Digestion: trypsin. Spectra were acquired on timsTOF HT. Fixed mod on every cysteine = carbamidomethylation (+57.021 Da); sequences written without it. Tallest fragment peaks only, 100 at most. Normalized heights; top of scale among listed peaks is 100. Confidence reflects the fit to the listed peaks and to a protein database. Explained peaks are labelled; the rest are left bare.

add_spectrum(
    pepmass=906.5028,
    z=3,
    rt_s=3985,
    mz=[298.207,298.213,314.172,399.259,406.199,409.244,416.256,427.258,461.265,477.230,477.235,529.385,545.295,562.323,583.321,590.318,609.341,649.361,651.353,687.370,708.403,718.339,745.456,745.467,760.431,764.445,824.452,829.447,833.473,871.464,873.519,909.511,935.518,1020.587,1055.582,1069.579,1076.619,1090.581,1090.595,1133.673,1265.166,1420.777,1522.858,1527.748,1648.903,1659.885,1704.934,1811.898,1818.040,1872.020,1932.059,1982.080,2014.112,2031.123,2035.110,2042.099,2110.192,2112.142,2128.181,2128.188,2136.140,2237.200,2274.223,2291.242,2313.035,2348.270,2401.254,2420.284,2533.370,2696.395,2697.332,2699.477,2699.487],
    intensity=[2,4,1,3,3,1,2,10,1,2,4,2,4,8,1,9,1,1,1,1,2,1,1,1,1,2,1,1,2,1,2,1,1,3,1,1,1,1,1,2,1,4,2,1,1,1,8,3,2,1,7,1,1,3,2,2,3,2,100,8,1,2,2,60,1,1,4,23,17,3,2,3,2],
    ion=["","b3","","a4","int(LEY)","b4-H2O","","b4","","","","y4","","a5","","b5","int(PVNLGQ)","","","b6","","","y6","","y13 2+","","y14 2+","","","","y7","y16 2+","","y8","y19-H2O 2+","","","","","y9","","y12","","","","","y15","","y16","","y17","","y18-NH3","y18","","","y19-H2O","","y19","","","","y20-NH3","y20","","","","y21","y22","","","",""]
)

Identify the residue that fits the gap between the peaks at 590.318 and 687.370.
For a gap of 97.052, the match is proline (P), with residue mass 97.053.

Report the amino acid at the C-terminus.
K = lysine.

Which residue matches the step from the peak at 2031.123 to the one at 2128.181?
With a residue mass of 97.053, proline (P) matches the gap of 97.058.

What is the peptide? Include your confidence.
ALLEYPVNLGQVGTELFQTDILRK - 0.99

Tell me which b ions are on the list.
b3, b4, b5 and b6.

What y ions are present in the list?
y4, y6, y7, y8, y9, y12, y13, y14, y15, y16, y17, y18, y19, y20, y21 and y22.

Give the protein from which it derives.
RHS repeat protein (D1631_09000, A0A3M7TIL5), residues 688 to 711; the same sequence is also encoded elsewhere (other genes: 1).